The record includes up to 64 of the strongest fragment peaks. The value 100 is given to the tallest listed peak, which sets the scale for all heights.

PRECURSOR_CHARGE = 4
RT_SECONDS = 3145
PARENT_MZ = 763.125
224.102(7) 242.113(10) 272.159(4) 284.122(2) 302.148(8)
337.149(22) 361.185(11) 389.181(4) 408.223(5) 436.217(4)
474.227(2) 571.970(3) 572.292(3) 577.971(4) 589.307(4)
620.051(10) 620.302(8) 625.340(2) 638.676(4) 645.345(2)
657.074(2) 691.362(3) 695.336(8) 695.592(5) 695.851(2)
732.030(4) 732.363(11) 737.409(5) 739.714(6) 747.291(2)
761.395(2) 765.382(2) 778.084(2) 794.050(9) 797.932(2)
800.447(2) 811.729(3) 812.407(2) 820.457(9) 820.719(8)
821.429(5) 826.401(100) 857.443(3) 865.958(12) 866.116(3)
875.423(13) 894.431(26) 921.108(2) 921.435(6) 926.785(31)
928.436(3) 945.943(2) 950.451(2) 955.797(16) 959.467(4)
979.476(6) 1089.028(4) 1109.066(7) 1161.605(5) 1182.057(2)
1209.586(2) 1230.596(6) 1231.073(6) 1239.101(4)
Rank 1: LASPGFPGEYANDQERRWTLTAPPGYR (confident, 99%)
Intensity explained: 64% | Bonds covered: 13 of 26 | From protein: Mannan-binding lectin serine protease 2 (MASP2, O00187) | Neutral mass: 3048.471 Da
Ion assignments: {"224.102": "int SPG-H2O", "242.113": "int SPG", "272.159": "b3+", "284.122": "int PGE", "302.148": "int PGF", "389.181": "int SPGF", "408.223": "b5-H2O+", "589.307": "y5+", "695.336": "y24++++", "695.592": "y24++++ 13C", "732.030": "y18+++", "737.409": "y12++", "761.395": "y7+", "794.050": "y20+++", "826.401": "y21+++", "857.443": "y8-NH3+", "865.958": "y14++", "875.423": "y22+++", "894.431": "y23+++", "926.785": "y24+++", "955.797": "y25+++", "979.476": "y26+++", "1089.028": "y18-NH3++", "1161.605": "y10+", "1182.057": "y20-NH3++", "1230.596": "y21-NH3++", "1239.101": "y21++"}

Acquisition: Sample: Homo sapiens. Experimental condition: material: urine; method: MStern blot, Q Exactive, 75 min gradient, DDA. The proteins had been digested by trypsin. Fragmentation method: HCD.